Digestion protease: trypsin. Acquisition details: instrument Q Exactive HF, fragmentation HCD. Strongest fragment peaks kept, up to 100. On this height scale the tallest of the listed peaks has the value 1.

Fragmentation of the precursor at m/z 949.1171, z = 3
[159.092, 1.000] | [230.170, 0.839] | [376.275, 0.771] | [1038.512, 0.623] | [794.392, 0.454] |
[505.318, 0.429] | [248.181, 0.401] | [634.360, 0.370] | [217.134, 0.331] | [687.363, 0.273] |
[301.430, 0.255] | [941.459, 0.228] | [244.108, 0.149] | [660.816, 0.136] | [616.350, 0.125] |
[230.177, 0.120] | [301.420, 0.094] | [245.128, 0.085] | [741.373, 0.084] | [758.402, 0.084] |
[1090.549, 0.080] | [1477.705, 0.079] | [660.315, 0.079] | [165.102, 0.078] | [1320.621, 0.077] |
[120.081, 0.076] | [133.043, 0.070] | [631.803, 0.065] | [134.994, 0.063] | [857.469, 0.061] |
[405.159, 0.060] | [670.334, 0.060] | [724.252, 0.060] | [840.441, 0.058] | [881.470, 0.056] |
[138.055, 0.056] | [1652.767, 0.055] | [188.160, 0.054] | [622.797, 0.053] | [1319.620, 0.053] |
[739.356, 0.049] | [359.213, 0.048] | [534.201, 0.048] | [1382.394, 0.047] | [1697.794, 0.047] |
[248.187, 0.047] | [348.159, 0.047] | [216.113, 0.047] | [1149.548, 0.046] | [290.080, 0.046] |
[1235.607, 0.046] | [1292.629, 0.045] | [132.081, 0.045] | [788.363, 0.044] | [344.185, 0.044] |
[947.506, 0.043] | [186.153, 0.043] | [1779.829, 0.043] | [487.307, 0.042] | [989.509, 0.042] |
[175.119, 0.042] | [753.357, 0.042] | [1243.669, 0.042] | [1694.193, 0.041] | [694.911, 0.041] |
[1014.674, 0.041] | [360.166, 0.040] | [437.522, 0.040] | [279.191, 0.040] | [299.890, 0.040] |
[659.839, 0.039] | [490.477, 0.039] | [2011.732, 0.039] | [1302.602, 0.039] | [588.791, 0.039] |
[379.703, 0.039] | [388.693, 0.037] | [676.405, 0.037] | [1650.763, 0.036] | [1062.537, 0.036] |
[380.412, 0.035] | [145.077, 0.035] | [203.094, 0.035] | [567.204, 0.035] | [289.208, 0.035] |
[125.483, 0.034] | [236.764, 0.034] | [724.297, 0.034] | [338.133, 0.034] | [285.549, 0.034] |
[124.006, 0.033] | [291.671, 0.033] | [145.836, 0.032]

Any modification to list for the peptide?
The answer is yes: a TMT 6/10/11-plex tag on the N-terminus, carbamidomethylation on C7, carbamidomethylation on C18 and a TMT 6/10/11-plex tag on K21.

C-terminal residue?
Lysine, written K.

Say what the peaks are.
376.28: y1; 505.32: y2; 634.36: y3; 794.39: y4; 941.46: y5; 1038.51: y6; 359.21: b1; 687.36: b4; 344.19: b4++; 758.40: b5; 379.70: b5++; 857.47: b6; 631.80: b10++; 1319.62: b11; 660.32: b11++; 753.36: b12++; 487.31: y2-H2O; 616.35: y3-H2O; 388.69: y4-H2O++; 1149.55: y7-NH3; 1652.77: y12-H2O; 670.33: b4-NH3; 741.37: b5-NH3; 840.44: b6-NH3; 622.80: b10-H2O++; 1302.60: b11-NH3; 788.36: b13-NH3++; 216.11: internal GW-CO; 217.13: internal PF-CO; 244.11: internal GW; 245.13: internal PF; 290.08: internal C(+57.02)E; 405.16: internal PFC(+57.02); 534.20: internal PFC(+57.02)E; 120.08: immonium F; 133.04: immonium C(cam); 159.09: immonium W; 230.17: cleaved tag; 1320.62: b11 isotope

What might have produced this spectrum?
(+229.16)-ERGDAVC(+57.02)TGSGWSSQPFC(+57.02)EEK(+229.16) (prob. 99%)